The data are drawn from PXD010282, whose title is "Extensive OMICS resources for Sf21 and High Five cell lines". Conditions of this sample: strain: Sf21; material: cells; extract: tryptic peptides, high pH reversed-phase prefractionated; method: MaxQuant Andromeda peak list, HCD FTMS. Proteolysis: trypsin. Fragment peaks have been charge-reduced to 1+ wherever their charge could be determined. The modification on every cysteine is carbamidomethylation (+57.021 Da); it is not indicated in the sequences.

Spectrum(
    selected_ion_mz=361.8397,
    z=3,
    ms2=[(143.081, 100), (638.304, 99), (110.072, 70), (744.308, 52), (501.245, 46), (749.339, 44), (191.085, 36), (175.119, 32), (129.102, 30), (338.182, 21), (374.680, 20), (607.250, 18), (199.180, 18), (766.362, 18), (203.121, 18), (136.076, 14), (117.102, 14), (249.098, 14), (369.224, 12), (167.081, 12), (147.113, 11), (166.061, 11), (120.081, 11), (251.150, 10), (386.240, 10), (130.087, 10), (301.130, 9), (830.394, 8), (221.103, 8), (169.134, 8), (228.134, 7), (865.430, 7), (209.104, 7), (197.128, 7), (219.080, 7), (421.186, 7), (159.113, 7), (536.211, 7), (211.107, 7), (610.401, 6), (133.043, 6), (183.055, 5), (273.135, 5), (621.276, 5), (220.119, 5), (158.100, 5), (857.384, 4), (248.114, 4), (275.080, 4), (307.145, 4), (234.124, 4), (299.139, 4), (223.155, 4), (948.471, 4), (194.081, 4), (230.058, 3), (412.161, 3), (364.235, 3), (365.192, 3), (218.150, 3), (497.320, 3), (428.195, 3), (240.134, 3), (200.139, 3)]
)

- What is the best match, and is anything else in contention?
  SMVQHYYR, 99%

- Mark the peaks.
  imm H = 110.07; imm Y = 136.08; y1 = 175.12; a2 = 191.09; internal VQ-CO = 200.14; b2 = 219.08; internal VQ = 228.13; internal HY-CO = 273.14; internal HY = 301.13; y2 = 338.18; internal VQH = 365.19; b4-H2O = 428.20; y3 = 501.25; y4-NH3 = 621.28; y4 = 638.30; y5-NH3 = 749.34; y5 = 766.36; y6 = 865.43

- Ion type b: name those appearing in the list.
  b2.

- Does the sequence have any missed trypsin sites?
  The peptide contains none.

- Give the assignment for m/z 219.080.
  The ion at m/z 219.080 is b2, corresponding to the first 2 residues (SM), charge 1+.

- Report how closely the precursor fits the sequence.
  With a calculated m/z of 361.8395, the error comes to +0.5 ppm.